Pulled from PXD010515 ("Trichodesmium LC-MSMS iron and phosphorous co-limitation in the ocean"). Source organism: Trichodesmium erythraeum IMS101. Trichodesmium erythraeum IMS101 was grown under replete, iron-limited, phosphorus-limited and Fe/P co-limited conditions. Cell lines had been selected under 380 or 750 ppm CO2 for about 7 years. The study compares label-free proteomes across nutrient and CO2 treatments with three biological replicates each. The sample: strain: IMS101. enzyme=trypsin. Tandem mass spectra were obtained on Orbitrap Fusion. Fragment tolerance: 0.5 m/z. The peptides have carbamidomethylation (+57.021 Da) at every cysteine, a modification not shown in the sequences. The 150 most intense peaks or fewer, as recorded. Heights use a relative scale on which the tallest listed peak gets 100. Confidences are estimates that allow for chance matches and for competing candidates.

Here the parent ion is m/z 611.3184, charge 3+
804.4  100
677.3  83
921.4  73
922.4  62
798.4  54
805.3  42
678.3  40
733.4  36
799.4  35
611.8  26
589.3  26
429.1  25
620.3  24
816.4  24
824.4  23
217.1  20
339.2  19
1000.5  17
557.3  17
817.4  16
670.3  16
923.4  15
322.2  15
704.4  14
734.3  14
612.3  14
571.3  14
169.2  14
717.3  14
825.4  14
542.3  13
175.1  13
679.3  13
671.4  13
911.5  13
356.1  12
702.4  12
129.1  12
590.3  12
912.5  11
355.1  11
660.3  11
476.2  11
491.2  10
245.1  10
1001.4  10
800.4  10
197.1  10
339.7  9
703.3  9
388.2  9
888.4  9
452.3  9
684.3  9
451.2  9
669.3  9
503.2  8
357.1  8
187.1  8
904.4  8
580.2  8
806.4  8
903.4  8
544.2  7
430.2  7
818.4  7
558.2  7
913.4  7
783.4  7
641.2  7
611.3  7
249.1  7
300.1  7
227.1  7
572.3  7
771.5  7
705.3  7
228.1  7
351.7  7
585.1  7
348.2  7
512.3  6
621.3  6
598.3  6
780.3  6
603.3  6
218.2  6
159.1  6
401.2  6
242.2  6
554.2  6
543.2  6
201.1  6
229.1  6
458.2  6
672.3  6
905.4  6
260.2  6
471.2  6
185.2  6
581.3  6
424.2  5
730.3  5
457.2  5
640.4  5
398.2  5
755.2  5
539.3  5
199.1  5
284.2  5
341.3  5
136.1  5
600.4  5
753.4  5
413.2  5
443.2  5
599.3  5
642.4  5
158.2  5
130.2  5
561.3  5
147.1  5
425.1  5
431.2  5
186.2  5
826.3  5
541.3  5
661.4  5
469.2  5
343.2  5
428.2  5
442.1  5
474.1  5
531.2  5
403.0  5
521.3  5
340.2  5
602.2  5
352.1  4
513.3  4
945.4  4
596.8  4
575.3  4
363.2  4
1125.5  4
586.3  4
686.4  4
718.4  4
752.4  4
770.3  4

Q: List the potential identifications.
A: GALKPMAEIPFPEEFR
Confidence: high, 99%
Also possible: -

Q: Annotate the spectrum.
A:
129.1  b2
175.1  y1
242.2  b3
322.2  y2
339.2  y5^2
451.2  y3
580.2  y4
598.3  b6
669.3  b7
677.3  y5
678.3  y5 isotope
798.4  b8
799.4  b8 isotope
824.4  y6
825.4  y6 isotope
888.4  y15^2
903.4  y7-H2O
904.4  y7-NH3
905.4  y7-NH3 isotope
911.5  b9
921.4  y7

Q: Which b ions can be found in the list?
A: b2, b3, b6, b7, b8 and b9.